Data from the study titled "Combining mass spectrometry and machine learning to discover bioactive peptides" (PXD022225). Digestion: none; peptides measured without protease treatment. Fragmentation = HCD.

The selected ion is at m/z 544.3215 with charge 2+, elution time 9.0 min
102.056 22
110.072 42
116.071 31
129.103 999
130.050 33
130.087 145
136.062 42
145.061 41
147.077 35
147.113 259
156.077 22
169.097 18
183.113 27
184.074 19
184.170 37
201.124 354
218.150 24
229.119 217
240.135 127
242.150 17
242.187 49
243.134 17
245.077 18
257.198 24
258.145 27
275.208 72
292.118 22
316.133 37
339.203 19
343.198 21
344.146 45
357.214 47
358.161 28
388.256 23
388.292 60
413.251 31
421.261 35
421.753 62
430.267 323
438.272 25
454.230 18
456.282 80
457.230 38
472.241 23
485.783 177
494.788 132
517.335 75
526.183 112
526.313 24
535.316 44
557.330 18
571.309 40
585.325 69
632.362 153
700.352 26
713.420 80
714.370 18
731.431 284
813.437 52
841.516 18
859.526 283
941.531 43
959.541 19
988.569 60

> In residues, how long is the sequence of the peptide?
It has 9 residues.

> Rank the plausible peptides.
VEKVDELKK
Est. probability: 0.99

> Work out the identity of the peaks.
E immonium 102.056 | y1-H2O+ 129.103 | y1-NH3+ 130.087 | y1+ 147.113 | a2+ 201.124 | b2+ 229.119 | internal EK-H2O 240.135 | internal LK 242.187 | internal EL 243.134 | internal DE 245.077 | y2-H2O+ 257.198 | internal EK 258.145 | y2+ 275.208 | b3-H2O+ 339.203 | internal KVD 343.198 | internal VDE 344.146 | b3+ 357.214 | internal DEL 358.161 | y3+ 388.292 | y7-H2O++ 421.261 | y7-NH3++ 421.753 | y7++ 430.267 | b4-H2O+ 438.272 | b4+ 456.282 | internal VDEL 457.230 | internal EKVD 472.241 | y8-H2O++ 485.783 | y8++ 494.788 | y4+ 517.335 | precursor-H2O++ 535.316 | b5+ 571.309 | y5+ 632.362 | b6+ 700.352 | y6-H2O+ 713.420 | y6+ 731.431 | b7+ 813.437 | y7-H2O+ 841.516 | y7+ 859.526 | b8+ 941.531 | y8+ 988.569

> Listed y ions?
y1, y2, y3, y4, y5, y6, y7 and y8.

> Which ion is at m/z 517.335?
Assignment for m/z 517.335: y4+, i.e. the last 4 residues (ELKK), charge 1+.

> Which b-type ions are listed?
b2, b3, b4, b5, b6, b7 and b8.

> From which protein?
Acyl-CoA-binding protein (Dbi, P31786), residues 75 to 83.